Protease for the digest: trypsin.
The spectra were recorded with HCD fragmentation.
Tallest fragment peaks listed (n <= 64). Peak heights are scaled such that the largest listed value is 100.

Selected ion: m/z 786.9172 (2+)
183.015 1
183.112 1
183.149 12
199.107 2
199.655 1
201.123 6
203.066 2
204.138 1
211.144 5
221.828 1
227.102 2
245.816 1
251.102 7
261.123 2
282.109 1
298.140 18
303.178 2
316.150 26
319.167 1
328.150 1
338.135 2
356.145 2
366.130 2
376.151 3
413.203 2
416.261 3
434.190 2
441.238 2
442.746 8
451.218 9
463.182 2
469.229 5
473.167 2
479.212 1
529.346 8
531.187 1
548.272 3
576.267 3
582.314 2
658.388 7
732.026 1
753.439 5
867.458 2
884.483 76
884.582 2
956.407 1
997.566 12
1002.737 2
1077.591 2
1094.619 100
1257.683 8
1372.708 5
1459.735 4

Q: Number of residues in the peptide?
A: It contains 13 residues.

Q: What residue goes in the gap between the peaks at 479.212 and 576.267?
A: The two peaks differ by 97.055; this matches proline (P), residue mass 97.053.

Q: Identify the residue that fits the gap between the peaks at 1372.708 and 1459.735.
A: Between the peaks lies a gap of 87.027, matching serine (S), for which the residue mass is 87.032.

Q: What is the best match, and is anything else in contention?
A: ISDYPLPEELLQR, 99%

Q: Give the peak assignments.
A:
303.178,y2
416.261,y3
529.346,y4
658.388,y5
884.483,y7
442.746,y7²⁺
997.566,y8
1094.619,y9
1257.683,y10
1372.708,y11
1459.735,y12
201.123,b2
316.150,b3
479.212,b4
576.267,b5
867.458,y7-NH3
1077.591,y9-NH3
183.112,b2-H2O
298.140,b3-H2O
451.218,a4
548.272,a5
183.149,int. PL-CO
199.107,int. PE-CO
203.066,int. SD
211.144,int. PL
227.102,int. PE
261.123,int. YP
338.135,int. PEE-H2O
356.145,int. PEE
366.130,int. SDY
376.151,int. DYP
463.182,int. SDYP
469.229,int. LPEE
582.314,int. PEELL

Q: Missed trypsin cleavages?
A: Zero.